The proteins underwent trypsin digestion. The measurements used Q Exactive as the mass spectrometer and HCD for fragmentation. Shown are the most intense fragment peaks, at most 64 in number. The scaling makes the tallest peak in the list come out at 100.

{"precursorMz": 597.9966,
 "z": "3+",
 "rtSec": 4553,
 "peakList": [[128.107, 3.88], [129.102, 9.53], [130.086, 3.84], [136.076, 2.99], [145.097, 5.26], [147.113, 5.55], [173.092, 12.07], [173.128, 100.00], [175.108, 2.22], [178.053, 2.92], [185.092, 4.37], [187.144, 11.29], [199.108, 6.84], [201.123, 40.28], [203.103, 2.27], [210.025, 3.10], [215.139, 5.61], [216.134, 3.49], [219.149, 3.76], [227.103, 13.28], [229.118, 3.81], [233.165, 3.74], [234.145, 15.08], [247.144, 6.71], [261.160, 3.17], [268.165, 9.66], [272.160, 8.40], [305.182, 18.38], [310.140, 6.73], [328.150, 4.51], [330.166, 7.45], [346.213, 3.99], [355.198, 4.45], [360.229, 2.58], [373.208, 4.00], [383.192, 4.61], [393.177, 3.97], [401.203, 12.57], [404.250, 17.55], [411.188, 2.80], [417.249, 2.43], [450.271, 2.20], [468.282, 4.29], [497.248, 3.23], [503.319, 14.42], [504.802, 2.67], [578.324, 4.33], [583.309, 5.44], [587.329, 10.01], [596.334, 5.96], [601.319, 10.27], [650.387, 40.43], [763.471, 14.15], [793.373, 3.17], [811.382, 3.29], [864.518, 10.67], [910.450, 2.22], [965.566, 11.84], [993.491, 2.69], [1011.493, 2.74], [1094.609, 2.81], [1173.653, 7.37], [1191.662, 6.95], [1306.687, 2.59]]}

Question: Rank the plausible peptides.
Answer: TVATLDPETTLFVVASK
Est. probability: 99%

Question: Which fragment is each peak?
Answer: y1 = 147.113, y2 = 234.145, y3 = 305.182, y4 = 404.250, y5 = 503.319, y6 = 650.387, y7 = 763.471, y8 = 864.518, y9 = 965.566, y10 = 1094.609, y11 = 1191.662, y11 2+ = 596.334, y12 = 1306.687, b2 = 201.123, b3 = 272.160, b4 = 373.208, b6 = 601.319, y1-H2O = 129.102, y1-NH3 = 130.086, y2-H2O = 216.134, y11-H2O = 1173.653, y11-H2O 2+ = 587.329, b4-H2O = 355.198, b5-H2O = 468.282, b6-H2O = 583.309, b9-H2O = 910.450, b10-H2O = 1011.493, a2 = 173.128, internal-AT-CO = 145.097, internal-AT = 173.092, internal-TT-CO = 175.108, internal-TT-H2O = 185.092, internal-TL-CO = 187.144, internal-PE-CO = 199.108, internal-TT = 203.103, internal-TL = 215.139, internal-FV-CO = 219.149, internal-PE = 227.103, internal-LD = 229.118, internal-LF-CO = 233.165, internal-FV = 247.144, internal-LF = 261.160, internal-PET-H2O = 310.140, internal-PET = 328.150, internal-TLD = 330.166, internal-FVV = 346.213, internal-LFV = 360.229, internal-ATLD = 401.203, internal-FVVA = 417.249